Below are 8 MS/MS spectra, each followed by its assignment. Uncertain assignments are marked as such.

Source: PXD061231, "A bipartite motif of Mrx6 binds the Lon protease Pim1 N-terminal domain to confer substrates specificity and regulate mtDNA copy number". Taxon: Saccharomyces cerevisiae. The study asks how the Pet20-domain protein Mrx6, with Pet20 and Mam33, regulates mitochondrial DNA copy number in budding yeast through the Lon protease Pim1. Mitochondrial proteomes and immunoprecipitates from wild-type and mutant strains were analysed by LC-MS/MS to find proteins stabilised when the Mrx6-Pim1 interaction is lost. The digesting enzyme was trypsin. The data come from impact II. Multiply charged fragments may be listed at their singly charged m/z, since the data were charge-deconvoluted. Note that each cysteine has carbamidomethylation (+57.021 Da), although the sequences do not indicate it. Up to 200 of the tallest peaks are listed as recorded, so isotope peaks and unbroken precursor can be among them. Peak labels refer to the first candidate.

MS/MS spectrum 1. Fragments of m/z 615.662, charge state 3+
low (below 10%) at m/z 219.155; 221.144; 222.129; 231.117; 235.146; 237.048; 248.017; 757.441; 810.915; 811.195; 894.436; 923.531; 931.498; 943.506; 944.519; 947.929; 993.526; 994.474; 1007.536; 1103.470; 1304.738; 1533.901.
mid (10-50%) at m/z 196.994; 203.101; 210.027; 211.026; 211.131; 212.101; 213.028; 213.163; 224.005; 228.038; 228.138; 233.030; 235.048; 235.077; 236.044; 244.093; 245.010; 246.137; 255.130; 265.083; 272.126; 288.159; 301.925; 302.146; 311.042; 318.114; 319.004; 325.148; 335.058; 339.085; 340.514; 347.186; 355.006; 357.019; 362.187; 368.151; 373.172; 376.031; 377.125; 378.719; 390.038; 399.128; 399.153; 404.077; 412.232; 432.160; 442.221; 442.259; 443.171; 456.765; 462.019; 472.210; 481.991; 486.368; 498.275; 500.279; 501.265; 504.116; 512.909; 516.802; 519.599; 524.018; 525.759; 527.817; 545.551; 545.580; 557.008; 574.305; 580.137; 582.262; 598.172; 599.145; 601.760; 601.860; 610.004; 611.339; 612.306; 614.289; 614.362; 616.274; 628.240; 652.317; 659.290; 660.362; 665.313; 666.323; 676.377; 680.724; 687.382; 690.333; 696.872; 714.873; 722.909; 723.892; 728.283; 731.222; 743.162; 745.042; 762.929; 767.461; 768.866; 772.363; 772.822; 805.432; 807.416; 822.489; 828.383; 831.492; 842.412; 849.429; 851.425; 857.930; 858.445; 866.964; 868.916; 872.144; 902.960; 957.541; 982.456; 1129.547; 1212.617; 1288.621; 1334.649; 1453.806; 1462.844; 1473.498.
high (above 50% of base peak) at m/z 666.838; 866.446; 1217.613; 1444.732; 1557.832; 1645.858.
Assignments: 288.159 b3, 611.339 b6-NH3, 666.323 y11 2+, 857.930 y15-NH3 2+, 866.446 y15 2+, 931.498 b9-H2O, 1217.613 y10, 1444.732 y12, 1557.832 y13
Best hit: LSSLLNSSFYTGRPFR (prob. 0.45)

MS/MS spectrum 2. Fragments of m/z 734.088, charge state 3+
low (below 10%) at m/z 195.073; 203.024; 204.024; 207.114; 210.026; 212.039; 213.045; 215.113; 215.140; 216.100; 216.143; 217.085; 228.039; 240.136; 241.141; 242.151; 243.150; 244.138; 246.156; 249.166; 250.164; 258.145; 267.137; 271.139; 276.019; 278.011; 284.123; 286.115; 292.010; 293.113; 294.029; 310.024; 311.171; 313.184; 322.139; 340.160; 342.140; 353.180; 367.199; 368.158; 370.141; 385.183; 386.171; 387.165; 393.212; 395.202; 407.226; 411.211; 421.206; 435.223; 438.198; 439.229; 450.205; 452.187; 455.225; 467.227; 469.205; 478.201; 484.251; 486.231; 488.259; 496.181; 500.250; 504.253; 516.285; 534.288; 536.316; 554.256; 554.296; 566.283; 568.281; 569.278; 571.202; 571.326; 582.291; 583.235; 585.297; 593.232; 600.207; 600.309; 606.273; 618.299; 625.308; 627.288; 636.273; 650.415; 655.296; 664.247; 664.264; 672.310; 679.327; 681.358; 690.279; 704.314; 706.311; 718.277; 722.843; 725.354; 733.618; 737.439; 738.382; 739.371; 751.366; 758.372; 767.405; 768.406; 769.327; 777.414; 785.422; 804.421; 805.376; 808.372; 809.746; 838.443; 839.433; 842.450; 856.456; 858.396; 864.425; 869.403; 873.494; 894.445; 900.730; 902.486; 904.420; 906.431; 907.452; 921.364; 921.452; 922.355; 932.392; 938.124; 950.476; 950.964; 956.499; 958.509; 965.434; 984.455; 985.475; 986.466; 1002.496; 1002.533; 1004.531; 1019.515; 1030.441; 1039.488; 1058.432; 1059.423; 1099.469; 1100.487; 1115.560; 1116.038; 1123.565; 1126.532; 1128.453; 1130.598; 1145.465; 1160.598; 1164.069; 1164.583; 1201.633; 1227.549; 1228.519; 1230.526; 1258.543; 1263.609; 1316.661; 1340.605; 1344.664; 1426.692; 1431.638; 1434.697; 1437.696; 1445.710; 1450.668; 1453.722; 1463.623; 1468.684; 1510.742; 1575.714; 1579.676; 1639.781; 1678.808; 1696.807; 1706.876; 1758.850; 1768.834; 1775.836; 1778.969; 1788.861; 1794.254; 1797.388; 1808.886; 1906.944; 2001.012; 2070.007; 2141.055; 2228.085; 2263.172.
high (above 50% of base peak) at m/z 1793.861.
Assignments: nothing assigned
Best hit: unidentified

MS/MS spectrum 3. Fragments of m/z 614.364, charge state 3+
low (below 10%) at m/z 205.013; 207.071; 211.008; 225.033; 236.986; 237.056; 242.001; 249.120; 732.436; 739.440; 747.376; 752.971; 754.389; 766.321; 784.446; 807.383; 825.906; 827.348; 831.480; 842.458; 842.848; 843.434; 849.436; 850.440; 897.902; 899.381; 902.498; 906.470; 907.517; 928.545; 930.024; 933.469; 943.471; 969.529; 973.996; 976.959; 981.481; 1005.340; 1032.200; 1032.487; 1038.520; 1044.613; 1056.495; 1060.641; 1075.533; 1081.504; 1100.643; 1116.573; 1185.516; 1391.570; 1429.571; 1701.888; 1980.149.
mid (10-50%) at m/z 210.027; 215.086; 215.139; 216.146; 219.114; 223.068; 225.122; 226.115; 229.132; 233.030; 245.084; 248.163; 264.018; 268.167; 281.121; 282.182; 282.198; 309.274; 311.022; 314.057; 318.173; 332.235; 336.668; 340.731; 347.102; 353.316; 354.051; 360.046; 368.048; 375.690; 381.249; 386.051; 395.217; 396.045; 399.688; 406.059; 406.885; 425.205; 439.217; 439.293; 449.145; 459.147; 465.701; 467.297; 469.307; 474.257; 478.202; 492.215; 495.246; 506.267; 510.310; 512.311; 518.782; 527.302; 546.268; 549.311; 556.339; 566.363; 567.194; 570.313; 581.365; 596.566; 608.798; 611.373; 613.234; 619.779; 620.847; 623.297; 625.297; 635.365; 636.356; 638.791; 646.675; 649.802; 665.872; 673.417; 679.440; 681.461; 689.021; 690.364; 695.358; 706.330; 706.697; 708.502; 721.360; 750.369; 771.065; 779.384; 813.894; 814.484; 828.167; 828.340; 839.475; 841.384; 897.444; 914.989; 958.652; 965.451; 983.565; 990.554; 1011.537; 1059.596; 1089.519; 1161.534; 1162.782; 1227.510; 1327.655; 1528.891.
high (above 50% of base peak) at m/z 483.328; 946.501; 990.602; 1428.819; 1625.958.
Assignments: nothing assigned
Best hit: no confident match

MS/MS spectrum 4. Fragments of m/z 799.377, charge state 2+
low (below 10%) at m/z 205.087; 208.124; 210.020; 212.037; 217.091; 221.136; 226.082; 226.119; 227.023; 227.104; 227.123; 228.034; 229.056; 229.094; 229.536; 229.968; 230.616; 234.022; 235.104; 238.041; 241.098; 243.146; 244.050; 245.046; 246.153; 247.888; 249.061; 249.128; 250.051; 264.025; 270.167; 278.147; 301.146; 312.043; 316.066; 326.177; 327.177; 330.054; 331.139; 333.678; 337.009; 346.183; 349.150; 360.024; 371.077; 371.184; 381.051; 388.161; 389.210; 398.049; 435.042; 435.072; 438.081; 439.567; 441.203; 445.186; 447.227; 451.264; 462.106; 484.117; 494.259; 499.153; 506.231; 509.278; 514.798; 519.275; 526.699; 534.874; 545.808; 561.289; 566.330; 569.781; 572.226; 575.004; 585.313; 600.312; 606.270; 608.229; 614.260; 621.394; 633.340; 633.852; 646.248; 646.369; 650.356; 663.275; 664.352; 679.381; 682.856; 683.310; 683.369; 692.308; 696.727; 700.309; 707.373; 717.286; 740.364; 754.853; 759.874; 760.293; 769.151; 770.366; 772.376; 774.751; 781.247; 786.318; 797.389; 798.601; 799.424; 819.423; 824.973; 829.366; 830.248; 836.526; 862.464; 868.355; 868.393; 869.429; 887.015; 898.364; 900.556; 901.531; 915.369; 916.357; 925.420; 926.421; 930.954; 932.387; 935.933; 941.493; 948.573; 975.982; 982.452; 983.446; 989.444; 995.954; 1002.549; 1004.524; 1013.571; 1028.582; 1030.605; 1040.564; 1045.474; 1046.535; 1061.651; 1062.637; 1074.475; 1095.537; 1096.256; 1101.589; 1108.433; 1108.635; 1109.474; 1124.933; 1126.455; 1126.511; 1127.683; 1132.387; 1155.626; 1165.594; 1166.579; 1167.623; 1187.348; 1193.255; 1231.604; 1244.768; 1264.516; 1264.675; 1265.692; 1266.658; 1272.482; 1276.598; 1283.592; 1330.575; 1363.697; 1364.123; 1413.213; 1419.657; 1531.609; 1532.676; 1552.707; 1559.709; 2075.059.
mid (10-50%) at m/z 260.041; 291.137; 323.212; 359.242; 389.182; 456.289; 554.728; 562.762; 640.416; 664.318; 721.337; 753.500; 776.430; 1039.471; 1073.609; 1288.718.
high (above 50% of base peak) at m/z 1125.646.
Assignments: nothing assigned
Best hit: no peptide assigned

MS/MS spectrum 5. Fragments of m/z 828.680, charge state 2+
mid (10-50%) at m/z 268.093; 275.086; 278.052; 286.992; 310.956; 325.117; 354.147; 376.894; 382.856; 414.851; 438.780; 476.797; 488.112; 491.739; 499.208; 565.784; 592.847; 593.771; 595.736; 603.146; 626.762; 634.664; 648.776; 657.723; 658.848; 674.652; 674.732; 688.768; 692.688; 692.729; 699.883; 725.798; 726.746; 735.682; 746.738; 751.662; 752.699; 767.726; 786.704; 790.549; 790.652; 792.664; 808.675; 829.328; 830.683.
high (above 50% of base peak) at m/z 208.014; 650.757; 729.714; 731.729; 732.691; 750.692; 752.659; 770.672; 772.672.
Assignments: nothing assigned
Best hit: none found

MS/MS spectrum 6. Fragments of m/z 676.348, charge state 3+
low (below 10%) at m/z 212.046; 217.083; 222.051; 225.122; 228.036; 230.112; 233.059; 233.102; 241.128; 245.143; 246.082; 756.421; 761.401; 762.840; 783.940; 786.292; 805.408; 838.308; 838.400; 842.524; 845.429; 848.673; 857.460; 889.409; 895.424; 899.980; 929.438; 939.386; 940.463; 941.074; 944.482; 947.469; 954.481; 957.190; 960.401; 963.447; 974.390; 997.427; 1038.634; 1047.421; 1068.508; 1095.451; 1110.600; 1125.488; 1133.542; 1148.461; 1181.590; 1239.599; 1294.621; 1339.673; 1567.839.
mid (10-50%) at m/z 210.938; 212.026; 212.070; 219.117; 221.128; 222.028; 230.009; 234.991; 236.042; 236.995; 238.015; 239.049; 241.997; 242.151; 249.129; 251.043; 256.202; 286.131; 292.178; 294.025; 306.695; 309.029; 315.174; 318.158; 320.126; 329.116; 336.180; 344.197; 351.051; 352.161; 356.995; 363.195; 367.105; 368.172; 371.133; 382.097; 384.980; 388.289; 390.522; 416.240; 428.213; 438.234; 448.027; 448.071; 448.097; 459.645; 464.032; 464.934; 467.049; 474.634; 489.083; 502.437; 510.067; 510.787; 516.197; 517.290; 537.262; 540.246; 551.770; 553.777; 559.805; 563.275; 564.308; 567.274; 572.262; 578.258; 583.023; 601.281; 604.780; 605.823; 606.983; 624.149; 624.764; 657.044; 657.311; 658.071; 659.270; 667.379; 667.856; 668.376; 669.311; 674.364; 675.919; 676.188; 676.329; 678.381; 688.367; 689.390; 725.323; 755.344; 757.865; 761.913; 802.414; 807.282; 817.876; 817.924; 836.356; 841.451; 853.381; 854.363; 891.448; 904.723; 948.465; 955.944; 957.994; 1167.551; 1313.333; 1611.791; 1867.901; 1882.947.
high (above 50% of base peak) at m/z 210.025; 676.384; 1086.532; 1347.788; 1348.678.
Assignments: nothing assigned
Best hit: none found

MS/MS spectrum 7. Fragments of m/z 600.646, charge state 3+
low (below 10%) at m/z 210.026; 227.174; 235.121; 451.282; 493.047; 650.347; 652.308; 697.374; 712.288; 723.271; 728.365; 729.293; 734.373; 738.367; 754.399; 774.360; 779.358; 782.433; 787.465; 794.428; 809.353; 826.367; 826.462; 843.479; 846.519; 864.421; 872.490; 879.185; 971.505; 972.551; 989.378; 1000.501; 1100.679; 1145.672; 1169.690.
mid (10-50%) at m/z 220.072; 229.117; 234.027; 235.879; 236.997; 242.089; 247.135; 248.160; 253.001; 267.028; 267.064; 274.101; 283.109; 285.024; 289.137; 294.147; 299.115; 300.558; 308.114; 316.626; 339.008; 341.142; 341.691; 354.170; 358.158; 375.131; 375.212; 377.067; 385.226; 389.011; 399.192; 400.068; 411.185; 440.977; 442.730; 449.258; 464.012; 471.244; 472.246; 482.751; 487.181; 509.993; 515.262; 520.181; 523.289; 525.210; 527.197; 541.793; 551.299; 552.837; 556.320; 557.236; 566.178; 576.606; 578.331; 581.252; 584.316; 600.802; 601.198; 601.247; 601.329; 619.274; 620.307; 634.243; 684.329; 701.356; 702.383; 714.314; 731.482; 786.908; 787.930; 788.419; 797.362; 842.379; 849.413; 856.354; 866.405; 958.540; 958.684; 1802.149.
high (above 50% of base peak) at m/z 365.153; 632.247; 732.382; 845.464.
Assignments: 632.247 b5, 697.374 y12-NH3 2+, 729.293 b6, 732.382 y6, 842.379 b7, 845.464 y7, 958.540 y8
Best hit: CQTQNPLILIDEIDK (prob. 0.90)

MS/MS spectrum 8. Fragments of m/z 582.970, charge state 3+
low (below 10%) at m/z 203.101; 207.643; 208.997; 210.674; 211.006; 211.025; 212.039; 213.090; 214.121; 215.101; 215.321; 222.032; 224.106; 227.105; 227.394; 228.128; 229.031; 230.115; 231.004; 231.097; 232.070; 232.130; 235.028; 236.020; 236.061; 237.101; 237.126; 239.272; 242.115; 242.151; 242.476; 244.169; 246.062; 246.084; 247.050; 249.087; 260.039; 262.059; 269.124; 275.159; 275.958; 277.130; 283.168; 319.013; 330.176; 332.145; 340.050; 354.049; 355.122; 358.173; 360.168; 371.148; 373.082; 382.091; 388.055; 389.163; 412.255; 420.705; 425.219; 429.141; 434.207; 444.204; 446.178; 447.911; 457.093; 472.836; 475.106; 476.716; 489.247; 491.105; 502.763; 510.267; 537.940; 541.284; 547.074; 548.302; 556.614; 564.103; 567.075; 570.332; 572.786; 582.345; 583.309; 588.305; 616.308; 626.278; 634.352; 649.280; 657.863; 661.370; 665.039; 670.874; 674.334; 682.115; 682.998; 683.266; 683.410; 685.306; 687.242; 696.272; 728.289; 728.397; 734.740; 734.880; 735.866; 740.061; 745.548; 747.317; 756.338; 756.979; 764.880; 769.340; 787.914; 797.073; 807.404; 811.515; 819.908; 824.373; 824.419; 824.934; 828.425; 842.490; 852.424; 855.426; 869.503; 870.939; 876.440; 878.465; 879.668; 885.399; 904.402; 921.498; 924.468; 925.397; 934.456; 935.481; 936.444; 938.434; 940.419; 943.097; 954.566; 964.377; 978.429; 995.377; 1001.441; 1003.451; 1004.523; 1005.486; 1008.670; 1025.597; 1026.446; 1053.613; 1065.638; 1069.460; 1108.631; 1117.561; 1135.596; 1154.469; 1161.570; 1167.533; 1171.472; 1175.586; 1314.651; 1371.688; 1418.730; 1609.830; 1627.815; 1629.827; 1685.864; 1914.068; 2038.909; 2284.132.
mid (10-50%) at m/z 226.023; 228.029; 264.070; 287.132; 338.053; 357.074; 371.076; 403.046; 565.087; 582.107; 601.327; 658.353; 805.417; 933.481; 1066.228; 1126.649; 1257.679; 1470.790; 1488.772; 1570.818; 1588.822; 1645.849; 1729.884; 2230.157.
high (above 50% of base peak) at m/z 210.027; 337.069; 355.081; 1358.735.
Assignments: 232.130 a3, 242.115 b3-H2O, 283.168 y4 2+, 332.145 TET internal, 371.148 b4-H2O, 389.163 b4, 548.302 y4-NH3, 670.874 y11-H2O 2+, 728.397 y5, 735.866 y12-NH3 2+, 954.566 y7, 1025.597 y8, 1108.631 y9-H2O, 1126.649 y9, 1257.679 y10, 1358.735 y11, 1570.818 y13-H2O, 1588.822 y13, 1627.815 y14-H2O, 1645.849 y14
Best hit: TGTETMTALLYPHRR (prob. 0.99)